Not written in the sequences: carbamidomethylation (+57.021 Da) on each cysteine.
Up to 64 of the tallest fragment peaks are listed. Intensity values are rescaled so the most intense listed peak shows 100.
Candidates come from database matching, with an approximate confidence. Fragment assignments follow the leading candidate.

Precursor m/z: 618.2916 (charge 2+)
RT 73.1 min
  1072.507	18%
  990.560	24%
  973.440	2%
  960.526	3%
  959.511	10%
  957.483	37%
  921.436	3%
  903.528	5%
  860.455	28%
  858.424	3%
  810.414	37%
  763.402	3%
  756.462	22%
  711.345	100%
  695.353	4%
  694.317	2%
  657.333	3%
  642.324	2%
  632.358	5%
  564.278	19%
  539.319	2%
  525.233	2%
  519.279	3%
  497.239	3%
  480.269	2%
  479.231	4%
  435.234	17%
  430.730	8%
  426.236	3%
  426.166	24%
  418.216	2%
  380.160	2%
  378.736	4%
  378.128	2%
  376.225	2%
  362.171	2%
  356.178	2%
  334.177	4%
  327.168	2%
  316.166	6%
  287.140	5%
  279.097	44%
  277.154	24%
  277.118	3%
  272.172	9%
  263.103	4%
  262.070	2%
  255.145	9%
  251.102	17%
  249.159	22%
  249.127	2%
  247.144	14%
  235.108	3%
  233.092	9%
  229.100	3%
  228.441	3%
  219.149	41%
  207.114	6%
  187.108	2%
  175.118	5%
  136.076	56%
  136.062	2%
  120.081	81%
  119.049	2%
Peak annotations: 175.118 y1, 272.172 y2, 435.234 y3, 564.278 y4, 711.345 y5, 356.178 y5^2, 810.414 y6, 957.483 y7, 1072.507 y8, 279.097 b2, 426.166 b3, 525.233 b4, 255.145 y2-NH3, 694.317 y5-NH3, 251.102 a2, 497.239 a4, 219.149 internal-FV-CO, 235.108 internal-DF-CO, 247.144 internal-FV, 263.103 internal-DF, 277.118 internal-FE, 362.171 internal-DFV, 120.081 F immonium, 136.076 Y immonium
Proposed sequence: YDFVFEYPR
Confidence: 99%
Mods: none; Calculated mass: 1234.5659 Da; Precursor mass error: +2.2 ppm; Share of listed intensity explained: 69%; Bond coverage: 8 of 8; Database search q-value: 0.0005; Order taken from the database: none

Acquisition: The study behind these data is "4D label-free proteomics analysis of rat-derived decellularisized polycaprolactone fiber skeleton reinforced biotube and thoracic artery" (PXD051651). Organism(s): Rattus norvegicus. Experimental condition: material: decellularized polycaprolactone fiber reinforced biotube. Digestion: trypsin. For these measurements the instrument was Orbitrap Fusion and fragmentation was done by HCD.